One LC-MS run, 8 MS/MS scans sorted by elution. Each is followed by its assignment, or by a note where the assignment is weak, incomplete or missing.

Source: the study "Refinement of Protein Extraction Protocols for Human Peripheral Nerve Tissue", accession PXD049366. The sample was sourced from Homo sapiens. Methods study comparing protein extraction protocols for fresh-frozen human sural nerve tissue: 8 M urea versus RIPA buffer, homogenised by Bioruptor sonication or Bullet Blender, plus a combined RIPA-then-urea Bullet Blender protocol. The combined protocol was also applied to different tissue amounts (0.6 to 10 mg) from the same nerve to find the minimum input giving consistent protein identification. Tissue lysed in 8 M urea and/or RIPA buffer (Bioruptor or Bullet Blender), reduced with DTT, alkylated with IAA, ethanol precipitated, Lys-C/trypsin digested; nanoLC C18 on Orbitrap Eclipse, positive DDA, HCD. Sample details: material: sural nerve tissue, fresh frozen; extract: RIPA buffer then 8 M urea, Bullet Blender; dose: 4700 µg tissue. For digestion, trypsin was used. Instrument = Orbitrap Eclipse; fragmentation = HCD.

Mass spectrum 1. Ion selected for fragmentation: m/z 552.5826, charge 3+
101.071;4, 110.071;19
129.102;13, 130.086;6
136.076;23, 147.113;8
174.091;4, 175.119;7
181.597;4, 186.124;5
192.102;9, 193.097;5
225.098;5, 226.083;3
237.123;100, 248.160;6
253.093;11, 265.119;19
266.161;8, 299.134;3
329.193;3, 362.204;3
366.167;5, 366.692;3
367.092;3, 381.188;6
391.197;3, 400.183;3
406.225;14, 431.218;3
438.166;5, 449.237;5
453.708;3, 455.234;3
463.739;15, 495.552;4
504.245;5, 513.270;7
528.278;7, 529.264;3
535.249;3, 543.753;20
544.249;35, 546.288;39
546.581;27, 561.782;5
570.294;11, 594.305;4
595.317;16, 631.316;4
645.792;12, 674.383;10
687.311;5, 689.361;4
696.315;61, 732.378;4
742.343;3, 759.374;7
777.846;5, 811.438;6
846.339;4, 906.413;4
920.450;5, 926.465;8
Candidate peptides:
  TYTC(triox)NVDHKPSNTK (prob. 0.90)
Calculated monoisotopic mass: 1654.7257 Da
Mass error: +0.2 ppm
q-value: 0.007
Order not fixed by the main ion series: none
Assignments:
101.071;4 ?, 110.071;19 imm. H
129.102;13 y1-H2O, 130.086;6 y1-NH3
136.076;23 imm. Y, 147.113;8 y1
174.091;4 ?, 175.119;7 ?
181.597;4 ?, 186.124;5 ?
192.102;9 ?, 193.097;5 ?
225.098;5 DH-CO internal, 226.083;3 ?
237.123;100 a2, 248.160;6 y2
253.093;11 DH internal, 265.119;19 b2
266.161;8 HK internal, 299.134;3 PSN internal
329.193;3 ?, 362.204;3 y3
366.167;5 b3, 366.692;3 ?
367.092;3 TC(triox)N internal, 381.188;6 DHK internal
391.197;3 ?, 400.183;3 PSNT internal
406.225;14 y7^2, 431.218;3 ?
438.166;5 ?, 449.237;5 y4
453.708;3 ?, 455.234;3 ?
463.739;15 y8^2, 495.552;4 ?
504.245;5 ?, 513.270;7 y9^2
528.278;7 y5-H2O, 529.264;3 y5-NH3
535.249;3 ?, 543.753;20 ?
544.249;35 ?, 546.288;39 y5
546.581;27 precursor-H2O^3, 561.782;5 y10-NH3^2
570.294;11 y10^2, 594.305;4 ?
595.317;16 ?, 631.316;4 ?
645.792;12 y11^2, 674.383;10 y6
687.311;5 y12-H2O^2, 689.361;4 ?
696.315;61 y12^2, 732.378;4 ?
742.343;3 ?, 759.374;7 ?
777.846;5 y13^2, 811.438;6 y7
846.339;4 ?, 906.413;4 ?
920.450;5 ?, 926.465;8 y8

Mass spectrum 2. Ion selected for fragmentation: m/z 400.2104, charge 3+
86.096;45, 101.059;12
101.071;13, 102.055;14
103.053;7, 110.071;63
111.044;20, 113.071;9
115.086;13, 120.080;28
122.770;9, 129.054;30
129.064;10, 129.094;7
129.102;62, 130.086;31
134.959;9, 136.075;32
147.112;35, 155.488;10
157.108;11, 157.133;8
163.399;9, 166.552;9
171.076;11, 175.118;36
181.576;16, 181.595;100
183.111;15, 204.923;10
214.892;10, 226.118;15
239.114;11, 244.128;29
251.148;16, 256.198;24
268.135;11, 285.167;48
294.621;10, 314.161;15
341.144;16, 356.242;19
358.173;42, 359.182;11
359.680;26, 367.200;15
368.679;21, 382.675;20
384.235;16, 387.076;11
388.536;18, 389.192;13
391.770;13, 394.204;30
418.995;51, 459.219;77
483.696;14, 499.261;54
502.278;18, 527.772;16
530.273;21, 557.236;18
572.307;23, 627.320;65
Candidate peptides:
  RQVDQLTND(-h2o)K (prob. 0.90)
Calculated monoisotopic mass: 1197.6102 Da
Mass error: -0.7 ppm
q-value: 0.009
Source protein: Vimentin (VIM, P08670)
Order not fixed by the main ion series: R1-Q2
Assignments:
86.096;45 imm. L/I, 101.059;12 ?
101.071;13 imm. Q, 102.055;14 ?
103.053;7 ?, 110.071;63 ?
111.044;20 ?, 113.071;9 ?
115.086;13 ?, 120.080;28 ?
122.770;9 ?, 129.054;30 ?
129.064;10 ?, 129.094;7 ?
129.102;62 y1-H2O, 130.086;31 y1-NH3
134.959;9 ?, 136.075;32 ?
147.112;35 y1, 155.488;10 ?
157.108;11 ?, 157.133;8 ?
163.399;9 ?, 166.552;9 ?
171.076;11 y3-NH3^2, 175.118;36 ?
181.576;16 ?, 181.595;100 ?
183.111;15 ?, 204.923;10 ?
214.892;10 ?, 226.118;15 y2-H2O
239.114;11 ?, 244.128;29 y2
251.148;16 ?, 256.198;24 ?
268.135;11 ?, 285.167;48 b2
294.621;10 ?, 314.161;15 b5^2
341.144;16 y3-NH3, 356.242;19 a3
358.173;42 y3, 359.182;11 ?
359.680;26 ?, 367.200;15 ?
368.679;21 ?, 382.675;20 ?
384.235;16 b3, 387.076;11 ?
388.536;18 ?, 389.192;13 ?
391.770;13 ?, 394.204;30 precursor-H2O^3
418.995;51 ?, 459.219;77 y4
483.696;14 ?, 499.261;54 b4
502.278;18 ?, 527.772;16 ?
530.273;21 ?, 557.236;18 ?
572.307;23 y5, 627.320;65 b5

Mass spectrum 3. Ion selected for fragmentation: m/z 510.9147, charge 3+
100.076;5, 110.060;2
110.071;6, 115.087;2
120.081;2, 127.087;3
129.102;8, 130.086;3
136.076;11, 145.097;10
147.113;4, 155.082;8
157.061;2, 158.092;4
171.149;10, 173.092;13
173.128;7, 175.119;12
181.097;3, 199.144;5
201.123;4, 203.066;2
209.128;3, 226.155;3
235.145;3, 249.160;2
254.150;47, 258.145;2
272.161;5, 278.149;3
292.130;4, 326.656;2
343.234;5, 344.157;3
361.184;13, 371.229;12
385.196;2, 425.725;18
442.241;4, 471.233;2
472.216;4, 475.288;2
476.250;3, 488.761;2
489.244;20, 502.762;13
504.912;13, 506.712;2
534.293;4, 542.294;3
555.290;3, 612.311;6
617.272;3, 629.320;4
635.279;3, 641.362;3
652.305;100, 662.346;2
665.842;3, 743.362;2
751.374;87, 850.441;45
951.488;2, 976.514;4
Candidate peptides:
  DGTSGHPGPIGP(ox)P(ox)GPR (prob. 0.35)
  other (prob. 0.65)
Assignments:
100.076;5 ?, 110.060;2 ?
110.071;6 imm. H, 115.087;2 ?
120.081;2 ?, 127.087;3 ?
129.102;8 ?, 130.086;3 ?
136.076;11 ?, 145.097;10 ?
147.113;4 ?, 155.082;8 ?
157.061;2 ?, 158.092;4 y1-NH3
171.149;10 ?, 173.092;13 ?
173.128;7 ?, 175.119;12 y1
181.097;3 ?, 199.144;5 ?
201.123;4 ?, 203.066;2 ?
209.128;3 ?, 226.155;3 ?
235.145;3 ?, 249.160;2 ?
254.150;47 ?, 258.145;2 ?
272.161;5 ?, 278.149;3 y5^2
292.130;4 ?, 326.656;2 ?
343.234;5 ?, 344.157;3 ?
361.184;13 ?, 371.229;12 ?
385.196;2 ?, 425.725;18 ?
442.241;4 y4, 471.233;2 ?
472.216;4 ?, 475.288;2 ?
476.250;3 ?, 488.761;2 y10^2
489.244;20 ?, 502.762;13 ?
504.912;13 precursor-H2O^3, 506.712;2 ?
534.293;4 ?, 542.294;3 ?
555.290;3 y5, 612.311;6 y6
617.272;3 ?, 629.320;4 y13^2
635.279;3 ?, 641.362;3 ?
652.305;100 ?, 662.346;2 ?
665.842;3 ?, 743.362;2 ?
751.374;87 ?, 850.441;45 ?
951.488;2 ?, 976.514;4 y10

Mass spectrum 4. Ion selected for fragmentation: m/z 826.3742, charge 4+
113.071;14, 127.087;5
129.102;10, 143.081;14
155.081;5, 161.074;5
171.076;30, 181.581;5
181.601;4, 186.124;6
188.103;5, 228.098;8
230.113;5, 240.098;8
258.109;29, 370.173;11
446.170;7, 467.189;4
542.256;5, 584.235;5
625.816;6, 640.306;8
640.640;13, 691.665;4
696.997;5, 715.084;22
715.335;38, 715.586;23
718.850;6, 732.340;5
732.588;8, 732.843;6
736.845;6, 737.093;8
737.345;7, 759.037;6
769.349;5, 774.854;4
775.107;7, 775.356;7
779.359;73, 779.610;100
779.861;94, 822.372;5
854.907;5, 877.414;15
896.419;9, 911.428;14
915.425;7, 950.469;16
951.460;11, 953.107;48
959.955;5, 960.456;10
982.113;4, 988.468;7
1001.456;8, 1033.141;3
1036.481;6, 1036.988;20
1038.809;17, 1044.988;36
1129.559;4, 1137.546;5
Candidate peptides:
  GMP(ox)GSP(ox)GGPGSDGKP(ox)GPP(ox)GSQGESGRP(ox)GPP(ox)GPSGPR (prob. 0.15)
  GMP(ox)GSPGGP(ox)GSDGKP(ox)GPP(ox)GSQGESGRP(ox)GPP(ox)GPSGPR (prob. 0.15)
  other (prob. 0.70)
Assignments (first sequence):
113.071;14 ?, 127.087;5 ?
129.102;10 ?, 143.081;14 ?
155.081;5 ?, 161.074;5 a2
171.076;30 ?, 181.581;5 ?
181.601;4 ?, 186.124;6 ?
188.103;5 ?, 228.098;8 P(ox)GG internal
230.113;5 ?, 240.098;8 P(ox)GS-H2O internal
258.109;29 P(ox)GS internal, 370.173;11 ?
446.170;7 b5, 467.189;4 ?
542.256;5 PGSDGK internal, 584.235;5 ?
625.816;6 y13^2, 640.306;8 y20^3
640.640;13 y20^3 iso1, 691.665;4 ?
696.997;5 y22^3, 715.084;22 ?
715.335;38 ?, 715.586;23 ?
718.850;6 y15^2, 732.340;5 ?
732.588;8 ?, 732.843;6 ?
736.845;6 ?, 737.093;8 ?
737.345;7 ?, 759.037;6 ?
769.349;5 ?, 774.854;4 ?
775.107;7 ?, 775.356;7 ?
779.359;73 y34^4, 779.610;100 y34^4 iso1
779.861;94 y34^4 iso2, 822.372;5 ?
854.907;5 y18^2, 877.414;15 y28^3
896.419;9 y29^3, 911.428;14 y19^2
915.425;7 y30^3, 950.469;16 y10
951.460;11 ?, 953.107;48 y31^3
959.955;5 y20^2, 960.456;10 y20^2 iso1
982.113;4 y32^3, 988.468;7 y21^2
1001.456;8 ?, 1033.141;3 ?
1036.481;6 y22-NH3^2, 1036.988;20 ?
1038.809;17 y34^3, 1044.988;36 y22^2
1129.559;4 ?, 1137.546;5 y24^2

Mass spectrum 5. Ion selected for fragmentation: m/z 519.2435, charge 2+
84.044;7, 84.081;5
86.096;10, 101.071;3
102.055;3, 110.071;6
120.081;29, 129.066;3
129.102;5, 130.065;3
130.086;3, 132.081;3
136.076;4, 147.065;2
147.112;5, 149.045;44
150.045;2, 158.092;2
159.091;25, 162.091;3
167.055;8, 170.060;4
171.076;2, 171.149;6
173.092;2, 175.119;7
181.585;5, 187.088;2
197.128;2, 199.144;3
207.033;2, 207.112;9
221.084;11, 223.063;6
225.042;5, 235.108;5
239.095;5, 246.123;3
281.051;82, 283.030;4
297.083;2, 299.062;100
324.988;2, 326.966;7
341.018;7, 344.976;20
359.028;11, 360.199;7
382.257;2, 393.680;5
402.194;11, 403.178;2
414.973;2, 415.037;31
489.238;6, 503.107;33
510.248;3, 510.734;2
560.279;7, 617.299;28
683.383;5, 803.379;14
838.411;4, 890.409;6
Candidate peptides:
  FSWGAEGQR (prob. 0.99)
Calculated monoisotopic mass: 1036.4726 Da
Mass error: -0.2 ppm
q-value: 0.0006
Source protein: Myelin basic protein (MBP, P02686)
Order not fixed by the main ion series: G7-Q8
Assignments:
84.044;7 imm. E-H2O, 84.081;5 ?
86.096;10 ?, 101.071;3 imm. Q
102.055;3 imm. E, 110.071;6 ?
120.081;29 imm. F, 129.066;3 ?
129.102;5 ?, 130.065;3 ?
130.086;3 ?, 132.081;3 ?
136.076;4 ?, 147.065;2 ?
147.112;5 ?, 149.045;44 ?
150.045;2 ?, 158.092;2 y1-NH3
159.091;25 imm. W, 162.091;3 ?
167.055;8 ?, 170.060;4 ?
171.076;2 ?, 171.149;6 ?
173.092;2 ?, 175.119;7 y1
181.585;5 ?, 187.088;2 ?
197.128;2 ?, 199.144;3 ?
207.033;2 ?, 207.112;9 a2
221.084;11 ?, 223.063;6 ?
225.042;5 ?, 235.108;5 b2
239.095;5 ?, 246.123;3 ?
281.051;82 ?, 283.030;4 ?
297.083;2 ?, 299.062;100 ?
324.988;2 ?, 326.966;7 ?
341.018;7 ?, 344.976;20 ?
359.028;11 ?, 360.199;7 y3
382.257;2 ?, 393.680;5 y7-NH3^2
402.194;11 y7^2, 403.178;2 b3-H2O
414.973;2 ?, 415.037;31 ?
489.238;6 y4, 503.107;33 ?
510.248;3 ?, 510.734;2 precursor-NH3^2
560.279;7 y5, 617.299;28 y6
683.383;5 ?, 803.379;14 y7
838.411;4 ?, 890.409;6 y8

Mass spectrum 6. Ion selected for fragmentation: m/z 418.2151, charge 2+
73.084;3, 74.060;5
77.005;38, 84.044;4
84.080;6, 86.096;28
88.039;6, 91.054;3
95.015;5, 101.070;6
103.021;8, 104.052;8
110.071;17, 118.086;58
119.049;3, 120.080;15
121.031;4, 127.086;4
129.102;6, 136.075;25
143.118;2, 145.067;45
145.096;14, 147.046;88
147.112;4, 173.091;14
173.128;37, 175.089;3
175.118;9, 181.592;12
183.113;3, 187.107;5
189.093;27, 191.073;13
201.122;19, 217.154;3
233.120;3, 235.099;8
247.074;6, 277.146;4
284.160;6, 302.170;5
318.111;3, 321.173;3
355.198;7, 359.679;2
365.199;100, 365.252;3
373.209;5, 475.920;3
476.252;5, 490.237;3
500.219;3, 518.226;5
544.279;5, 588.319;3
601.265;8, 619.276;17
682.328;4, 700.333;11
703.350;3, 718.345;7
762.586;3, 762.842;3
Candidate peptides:
  TVTAMDVV (prob. 0.98)
Calculated monoisotopic mass: 834.4157 Da
Mass error: -0.1 ppm
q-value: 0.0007
Source protein: Histone H4 (H4C1, P62805)
Order not fixed by the main ion series: T1-V2, M5-D6
Assignments:
73.084;3 ?, 74.060;5 a1
77.005;38 ?, 84.044;4 ?
84.080;6 ?, 86.096;28 ?
88.039;6 imm. D, 91.054;3 ?
95.015;5 ?, 101.070;6 ?
103.021;8 ?, 104.052;8 imm. M
110.071;17 ?, 118.086;58 y1
119.049;3 ?, 120.080;15 ?
121.031;4 ?, 127.086;4 ?
129.102;6 ?, 136.075;25 ?
143.118;2 ?, 145.067;45 ?
145.096;14 ?, 147.046;88 ?
147.112;4 ?, 173.091;14 ?
173.128;37 a2, 175.089;3 ?
175.118;9 ?, 181.592;12 ?
183.113;3 b2-H2O, 187.107;5 ?
189.093;27 ?, 191.073;13 ?
201.122;19 b2, 217.154;3 y2
233.120;3 ?, 235.099;8 ?
247.074;6 ?, 277.146;4 ?
284.160;6 b3-H2O, 302.170;5 b3
318.111;3 AMD internal, 321.173;3 ?
355.198;7 b4-H2O, 359.679;2 ?
365.199;100 ?, 365.252;3 ?
373.209;5 b4, 475.920;3 ?
476.252;5 ?, 490.237;3 ?
500.219;3 ?, 518.226;5 ?
544.279;5 ?, 588.319;3 ?
601.265;8 b6-H2O, 619.276;17 b6
682.328;4 ?, 700.333;11 b7-H2O
703.350;3 ?, 718.345;7 b7
762.586;3 ?, 762.842;3 ?

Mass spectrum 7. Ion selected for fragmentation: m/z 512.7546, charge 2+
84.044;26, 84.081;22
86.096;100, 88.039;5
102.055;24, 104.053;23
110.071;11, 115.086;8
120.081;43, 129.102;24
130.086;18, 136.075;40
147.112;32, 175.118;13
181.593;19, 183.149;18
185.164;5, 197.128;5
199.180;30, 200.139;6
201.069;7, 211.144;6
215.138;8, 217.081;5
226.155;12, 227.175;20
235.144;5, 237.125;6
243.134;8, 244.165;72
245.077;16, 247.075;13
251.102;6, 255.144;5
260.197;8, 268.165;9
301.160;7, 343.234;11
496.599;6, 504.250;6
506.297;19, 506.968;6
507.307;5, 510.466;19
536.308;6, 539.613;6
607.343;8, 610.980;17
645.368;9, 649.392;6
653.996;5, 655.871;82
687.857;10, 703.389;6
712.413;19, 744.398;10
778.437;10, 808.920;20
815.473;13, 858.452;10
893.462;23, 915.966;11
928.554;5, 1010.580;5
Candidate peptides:
  MDEIEFLK (prob. 0.95)
Calculated monoisotopic mass: 1023.4947 Da
Mass error: -0.0 ppm
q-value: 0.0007
Source protein: Peripherin (PRPH, P41219)
Order not fixed by the main ion series: E5-F6
Assignments:
84.044;26 imm. E-H2O, 84.081;22 imm. K-NH3
86.096;100 imm. L/I, 88.039;5 imm. D
102.055;24 imm. E, 104.053;23 imm. M
110.071;11 ?, 115.086;8 ?
120.081;43 imm. F, 129.102;24 y1-H2O
130.086;18 y1-NH3, 136.075;40 ?
147.112;32 y1, 175.118;13 ?
181.593;19 ?, 183.149;18 ?
185.164;5 ?, 197.128;5 ?
199.180;30 ?, 200.139;6 ?
201.069;7 ?, 211.144;6 ?
215.138;8 ?, 217.081;5 ?
226.155;12 ?, 227.175;20 ?
235.144;5 ?, 237.125;6 ?
243.134;8 ?, 244.165;72 ?
245.077;16 ?, 247.075;13 b2
251.102;6 ?, 255.144;5 ?
260.197;8 y2, 268.165;9 ?
301.160;7 ?, 343.234;11 ?
496.599;6 ?, 504.250;6 ?
506.297;19 ?, 506.968;6 ?
507.307;5 ?, 510.466;19 ?
536.308;6 y4, 539.613;6 ?
607.343;8 ?, 610.980;17 ?
645.368;9 ?, 649.392;6 y5
653.996;5 ?, 655.871;82 ?
687.857;10 ?, 703.389;6 ?
712.413;19 ?, 744.398;10 ?
778.437;10 y6, 808.920;20 ?
815.473;13 ?, 858.452;10 ?
893.462;23 y7, 915.966;11 ?
928.554;5 ?, 1010.580;5 ?

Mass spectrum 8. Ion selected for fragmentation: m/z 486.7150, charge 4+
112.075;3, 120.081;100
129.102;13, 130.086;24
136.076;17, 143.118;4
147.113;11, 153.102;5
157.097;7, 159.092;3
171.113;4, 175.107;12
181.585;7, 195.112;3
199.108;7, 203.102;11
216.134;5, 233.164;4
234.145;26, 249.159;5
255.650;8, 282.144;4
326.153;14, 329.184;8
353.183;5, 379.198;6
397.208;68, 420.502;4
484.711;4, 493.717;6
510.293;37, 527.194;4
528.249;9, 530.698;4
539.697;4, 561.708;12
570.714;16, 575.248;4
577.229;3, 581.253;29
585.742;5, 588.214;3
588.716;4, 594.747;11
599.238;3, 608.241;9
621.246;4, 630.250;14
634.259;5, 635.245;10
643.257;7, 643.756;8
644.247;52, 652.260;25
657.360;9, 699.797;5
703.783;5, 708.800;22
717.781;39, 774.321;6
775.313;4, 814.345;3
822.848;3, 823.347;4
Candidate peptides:
  TTPPMLDSDGSFFLYSK plus a calcium ion in place of two protons (+37.947 Da), site not determined (prob. 0.90)
Assignments:
112.075;3 ?, 120.081;100 imm. F
129.102;13 y1-H2O, 130.086;24 y1-NH3
136.076;17 imm. Y, 143.118;4 ?
147.113;11 y1, 153.102;5 ?
157.097;7 ?, 159.092;3 ?
171.113;4 ?, 175.107;12 a2
181.585;7 ?, 195.112;3 PP internal
199.108;7 y3^2, 203.102;11 b2
216.134;5 y2-H2O, 233.164;4 ?
234.145;26 y2, 249.159;5 ?
255.650;8 y4^2, 282.144;4 b3-H2O
326.153;14 PPM internal, 329.184;8 y5^2
353.183;5 ?, 379.198;6 b4-H2O
397.208;68 b4, 420.502;4 ?
484.711;4 ?, 493.717;6 ?
510.293;37 y4, 527.194;4 ?
528.249;9 b5, 530.698;4 ?
539.697;4 ?, 561.708;12 ?
570.714;16 ?, 575.248;4 ?
577.229;3 ?, 581.253;29 ?
585.742;5 y10-H2O^2, 588.214;3 ?
588.716;4 ?, 594.747;11 y10^2
599.238;3 ?, 608.241;9 ?
621.246;4 ?, 630.250;14 ?
634.259;5 ?, 635.245;10 ?
643.257;7 y11-H2O^2, 643.756;8 y11-H2O^2 iso1
644.247;52 ?, 652.260;25 y11^2
657.360;9 y5, 699.797;5 y12-H2O^2
703.783;5 ?, 708.800;22 y12^2
717.781;39 ?, 774.321;6 y13^2
775.313;4 ?, 814.345;3 ?
822.848;3 y14^2, 823.347;4 y14^2 iso1